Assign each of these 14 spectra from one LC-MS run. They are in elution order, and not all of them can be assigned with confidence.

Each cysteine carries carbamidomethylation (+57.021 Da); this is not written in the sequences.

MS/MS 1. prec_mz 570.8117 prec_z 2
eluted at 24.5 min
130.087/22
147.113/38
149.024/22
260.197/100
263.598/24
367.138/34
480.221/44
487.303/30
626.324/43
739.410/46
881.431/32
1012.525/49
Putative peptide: KSWLHNDLK (secure)
Modifications: none | Formula: C52H81N15O14 | Theoretical neutral mass: 1139.6087 Da | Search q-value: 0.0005
Peak labels: y2 at 260.197, y8 at 1012.525, y6 at 739.410, internal-LHND at 480.221, y5 at 626.324, y1 at 147.113, internal-HND at 367.138, b7 at 881.431, y1-NH3 at 130.087

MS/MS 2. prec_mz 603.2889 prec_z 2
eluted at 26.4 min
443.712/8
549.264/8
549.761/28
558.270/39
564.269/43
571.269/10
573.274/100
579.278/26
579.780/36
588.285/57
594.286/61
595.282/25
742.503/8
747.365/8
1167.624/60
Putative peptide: unassigned

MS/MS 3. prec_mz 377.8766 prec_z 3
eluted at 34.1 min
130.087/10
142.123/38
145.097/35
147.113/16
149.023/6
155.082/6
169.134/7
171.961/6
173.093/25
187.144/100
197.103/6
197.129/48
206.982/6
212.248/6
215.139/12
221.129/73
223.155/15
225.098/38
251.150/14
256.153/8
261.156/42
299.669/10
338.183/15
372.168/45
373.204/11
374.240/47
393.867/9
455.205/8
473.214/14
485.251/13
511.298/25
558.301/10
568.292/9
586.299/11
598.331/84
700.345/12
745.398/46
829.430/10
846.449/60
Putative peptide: ATLTFSHLNK (secure)
Modifications: none | Formula: C51H82N14O15 | Theoretical neutral mass: 1130.6084 Da | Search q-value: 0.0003
Peak labels: internal-TL-CO at 187.144, y5 at 598.331, y7 at 846.449, internal-TL-H2O at 197.129, y3 at 374.240, y6 at 745.398, internal-FSH at 372.168, y2 at 261.156, internal-SH at 225.098, a2 at 145.097, y4 at 511.298, b2 at 173.093, y1 at 147.113, internal-SHL at 338.183, internal-HL-CO at 223.155, internal-HL at 251.150, internal-TFSH at 473.214, internal-FSHL at 485.251, internal-TL at 215.139, y6++ at 373.204, y5++ at 299.669, y7-NH3 at 829.430, y1-NH3 at 130.087, y4++ at 256.153, internal-SH-CO at 197.103, b2-H2O at 155.082

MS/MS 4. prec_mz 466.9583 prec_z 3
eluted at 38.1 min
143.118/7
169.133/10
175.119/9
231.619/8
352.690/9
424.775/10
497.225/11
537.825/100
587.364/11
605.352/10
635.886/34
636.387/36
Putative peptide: KPVPEILPRPPR (probable)
Modifications: none | Formula: C65H111N19O15 | Theoretical neutral mass: 1397.8507 Da | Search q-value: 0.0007
Peak labels: y9++ at 537.825, y11++ iso1 at 636.387, y11++ at 635.886, y10++ at 587.364, y5-NH3 at 605.352, y7++ at 424.775, y1 at 175.119

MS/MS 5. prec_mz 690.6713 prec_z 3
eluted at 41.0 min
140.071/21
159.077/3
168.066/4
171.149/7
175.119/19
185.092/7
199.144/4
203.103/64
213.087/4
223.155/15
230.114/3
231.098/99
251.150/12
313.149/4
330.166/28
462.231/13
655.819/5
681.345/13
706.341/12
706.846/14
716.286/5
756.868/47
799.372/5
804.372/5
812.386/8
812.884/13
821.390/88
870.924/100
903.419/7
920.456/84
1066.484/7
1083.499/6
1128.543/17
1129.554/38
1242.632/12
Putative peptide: TEVVETTQVYTEEETRR (secure)
Modifications: none | Formula: C86H140N24O35 | Theoretical neutral mass: 2068.9913 Da | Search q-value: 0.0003
Peak labels: y14++ at 870.924, b2 at 231.098, y13++ at 821.390, a2 at 203.103, y12++ at 756.868, b3 at 330.166, y1 at 175.119, y11++ iso1 at 706.846, y13-H2O++ iso1 at 812.884, y11++ at 706.341, y13-H2O++ at 812.386, internal-VV-CO at 171.149, y8-NH3 at 1066.484, y7-NH3 at 903.419, y8 at 1083.499, y10++ at 655.819, b2-H2O at 213.087, internal-VV at 199.144, internal-TQ at 230.114

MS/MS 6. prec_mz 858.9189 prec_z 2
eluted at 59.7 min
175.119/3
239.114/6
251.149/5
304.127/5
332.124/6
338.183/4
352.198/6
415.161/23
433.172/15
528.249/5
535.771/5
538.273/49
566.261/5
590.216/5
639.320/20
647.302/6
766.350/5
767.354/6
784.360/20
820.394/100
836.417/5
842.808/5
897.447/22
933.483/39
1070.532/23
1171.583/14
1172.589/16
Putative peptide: DAEAAKSFILDM(ox)YAR (uncertain)
Peak labels: b8 at 820.394, b9 at 933.483, y7 at 897.447, y6 at 784.360, y6-NH3 at 767.354, y6-H2O at 766.350, y1 at 175.119

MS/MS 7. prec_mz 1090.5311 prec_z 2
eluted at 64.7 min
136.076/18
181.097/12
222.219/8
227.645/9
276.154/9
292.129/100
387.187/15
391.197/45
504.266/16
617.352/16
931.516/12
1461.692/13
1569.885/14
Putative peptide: YQVITNGGQCEAELIVEEK (probable)
Modifications: only the fixed ones | Formula: C93H150N24O34S | Theoretical neutral mass: 2179.0467 Da | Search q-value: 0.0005
Peak labels: b2 at 292.129, b3 at 391.197, immonium Y at 136.076, y5 at 617.352, y4 at 504.266, y3-H2O at 387.187, y13 at 1461.692, y2 at 276.154

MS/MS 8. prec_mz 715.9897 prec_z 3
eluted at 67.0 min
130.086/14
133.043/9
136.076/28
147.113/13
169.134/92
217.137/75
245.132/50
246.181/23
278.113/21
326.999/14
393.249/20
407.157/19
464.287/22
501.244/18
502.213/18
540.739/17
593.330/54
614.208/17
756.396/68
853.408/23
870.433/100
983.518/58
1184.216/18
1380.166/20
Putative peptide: LMAGQEDSNGCINYEAFVK (secure)
Modifications: only the fixed ones | Formula: C91H140N24O32S2 | Theoretical neutral mass: 2144.9507 Da | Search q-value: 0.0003
Peak labels: y7 at 870.433, a2 at 217.137, y6 at 756.396, y8 at 983.518, y5 at 593.330, b2 at 245.132, immonium Y at 136.076, y2 at 246.181, y7-NH3 at 853.408, y4 at 464.287, internal-NY at 278.113, y3 at 393.249, internal-NYE at 407.157, b5 at 501.244, y1-NH3 at 130.086, y1 at 147.113, immonium C(cam) at 133.043

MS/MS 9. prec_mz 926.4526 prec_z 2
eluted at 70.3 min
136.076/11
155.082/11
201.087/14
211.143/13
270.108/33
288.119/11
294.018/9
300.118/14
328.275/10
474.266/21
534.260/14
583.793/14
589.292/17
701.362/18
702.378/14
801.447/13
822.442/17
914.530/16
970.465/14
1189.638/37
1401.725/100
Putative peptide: AESYPDSSTLVIDVAER (secure)
Modifications: none | Formula: C79H126N20O31 | Theoretical neutral mass: 1850.8898 Da | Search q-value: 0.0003
Peak labels: y13 at 1401.725, y11 at 1189.638, b3-H2O at 270.108, y4 at 474.266, y13++ at 701.362, y5 at 589.292, y8 at 914.530, internal-PDS at 300.118, b2 at 201.087, y6 at 702.378, y7 at 801.447, b3 at 288.119, immonium Y at 136.076

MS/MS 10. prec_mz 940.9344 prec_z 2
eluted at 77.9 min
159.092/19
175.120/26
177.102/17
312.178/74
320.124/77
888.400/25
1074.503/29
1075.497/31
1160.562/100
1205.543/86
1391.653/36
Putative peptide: GFDVASVMSVTLSCDHR (probable)
Modifications: only the fixed ones | Formula: C78H125N23O27S2 | Theoretical neutral mass: 1879.8557 Da | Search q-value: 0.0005
Peak labels: y10 at 1205.543, b3 at 320.124, y2 at 312.178, y12 at 1391.653, y9 iso1 at 1075.497, y9 at 1074.503, y1 at 175.120, y7 at 888.400, a2 at 177.102

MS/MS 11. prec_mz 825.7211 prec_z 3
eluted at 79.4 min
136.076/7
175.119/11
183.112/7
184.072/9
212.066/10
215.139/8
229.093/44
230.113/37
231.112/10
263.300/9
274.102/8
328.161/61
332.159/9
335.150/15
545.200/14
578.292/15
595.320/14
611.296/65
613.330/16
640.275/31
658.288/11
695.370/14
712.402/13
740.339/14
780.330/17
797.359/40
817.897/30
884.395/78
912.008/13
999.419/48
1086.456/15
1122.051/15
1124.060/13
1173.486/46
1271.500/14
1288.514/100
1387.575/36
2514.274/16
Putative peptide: NNVATLVFTQVDSSDSGEYICR (secure)
Modifications: only the fixed ones | Formula: C104H163N29O39S | Theoretical neutral mass: 2474.1384 Da | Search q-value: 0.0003
Peak labels: y11 at 1288.514, y7 at 884.395, y4 at 611.296, b3 at 328.161, y8 at 999.419, y10 at 1173.486, b2 at 229.093, y6 at 797.359, internal-TQ at 230.113, y12 at 1387.575, y6-NH3 at 780.330, b6 at 613.330, y2 at 335.150, y9 at 1086.456, b6-H2O at 595.320, b7-NH3 at 695.370, y11-NH3 at 1271.500, y5 at 740.339, b7 at 712.402, y1 at 175.119, b2-NH3 at 212.066, internal-SGE at 274.102, internal-TL at 215.139, immonium Y at 136.076

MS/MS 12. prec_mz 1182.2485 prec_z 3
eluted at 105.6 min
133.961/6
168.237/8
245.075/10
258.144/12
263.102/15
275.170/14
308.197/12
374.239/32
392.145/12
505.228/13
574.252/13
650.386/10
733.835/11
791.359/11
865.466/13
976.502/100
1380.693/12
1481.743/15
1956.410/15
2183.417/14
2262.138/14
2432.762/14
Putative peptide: FDEISAESITLSWNPPLYTGGCQITNYIVQK (probable)
Modifications: only the fixed ones | Formula: C160H242N38O51S | Theoretical neutral mass: 3543.7232 Da | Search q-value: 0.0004
Peak labels: y17++ at 976.502, y3 at 374.239, y13 at 1481.743, b2 at 263.102, y2 at 275.170, b5-H2O at 574.252, b4 at 505.228, b3 at 392.145, y12 at 1380.693, y2-NH3 at 258.144, internal-PPL at 308.197, y5 at 650.386, internal-DE at 245.075

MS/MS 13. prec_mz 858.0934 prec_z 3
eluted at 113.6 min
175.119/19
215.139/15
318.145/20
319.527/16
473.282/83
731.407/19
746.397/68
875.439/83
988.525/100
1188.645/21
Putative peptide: AYTISVSSVEDTMSLLECLGQIR (probable)
Modifications: only the fixed ones | Formula: C109H182N28O39S2 | Theoretical neutral mass: 2571.2560 Da | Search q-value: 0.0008
Peak labels: y8 at 988.525, y7 at 875.439, y4 at 473.282, y6 at 746.397, y10 at 1188.645, b3-H2O at 318.145, y1 at 175.119, internal-TI at 215.139

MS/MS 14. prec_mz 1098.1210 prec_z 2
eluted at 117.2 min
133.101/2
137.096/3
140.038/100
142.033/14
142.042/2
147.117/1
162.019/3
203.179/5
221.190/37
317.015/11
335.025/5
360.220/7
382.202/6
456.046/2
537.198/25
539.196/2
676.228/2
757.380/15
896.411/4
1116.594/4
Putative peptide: not identified

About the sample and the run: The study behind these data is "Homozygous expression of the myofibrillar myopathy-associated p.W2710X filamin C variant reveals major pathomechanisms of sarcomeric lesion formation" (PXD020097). Organism: Mus musculus. Recorded for this sample: material: soleus muscle fiber sarcoplasm, laser-microdissected; extract: tryptic digest. Proteins were digested with trypsin. Data acquired on Q Exactive.